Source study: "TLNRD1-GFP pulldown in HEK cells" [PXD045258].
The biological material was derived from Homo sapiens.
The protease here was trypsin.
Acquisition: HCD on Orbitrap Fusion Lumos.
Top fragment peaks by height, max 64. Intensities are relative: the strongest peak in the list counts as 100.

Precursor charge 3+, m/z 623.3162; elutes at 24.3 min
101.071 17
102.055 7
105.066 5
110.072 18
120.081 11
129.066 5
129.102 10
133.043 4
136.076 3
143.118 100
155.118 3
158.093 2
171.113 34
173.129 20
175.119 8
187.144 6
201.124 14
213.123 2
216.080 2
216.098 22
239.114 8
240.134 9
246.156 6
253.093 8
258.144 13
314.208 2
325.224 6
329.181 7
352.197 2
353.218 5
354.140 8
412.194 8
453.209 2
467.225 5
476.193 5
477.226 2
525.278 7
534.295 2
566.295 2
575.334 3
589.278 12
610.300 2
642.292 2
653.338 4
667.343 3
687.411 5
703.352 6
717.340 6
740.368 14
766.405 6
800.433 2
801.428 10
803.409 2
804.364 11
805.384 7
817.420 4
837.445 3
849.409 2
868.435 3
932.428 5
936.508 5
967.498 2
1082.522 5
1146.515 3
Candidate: GLSILTHDVQSQLN[Ammonia-loss]M[Oxidation]GR
Probability correct: 0.70
Labelled peaks: 143.118 is a2 | 171.113 is b2 | 216.098 is internal-QS | 173.129 is internal-LS-CO | 110.072 is immonium H | 101.071 is immonium Q | 740.368 is y7-CH4SO | 201.124 is internal-LS | 258.144 is b3 | 589.278 is y5 | 804.364 is y7 | 240.134 is b3-H2O | 175.119 is y1 | 239.114 is internal-TH | 253.093 is internal-HD | 412.194 is y4-CH4SO | 354.140 is internal-THD | 525.278 is y5-CH4SO | 329.181 is internal-SQL | 717.340 is y6 | 467.225 is internal-LTHD | 1082.522 is y10-CH4SO | 353.218 is b4-H2O | 936.508 is b9 | 932.428 is y8 | 476.193 is y4 | 653.338 is y6-CH4SO | 817.420 is y15-CH4SO 2+ | 1146.515 is y10 | 837.445 is b8 | 453.209 is internal-THDV | 849.409 is y15 2+ | 642.292 is y11 2+ | 352.197 is internal-LTH | 314.208 is internal-LSI | 967.498 is y9-CH4SO | 158.093 is y1-NH3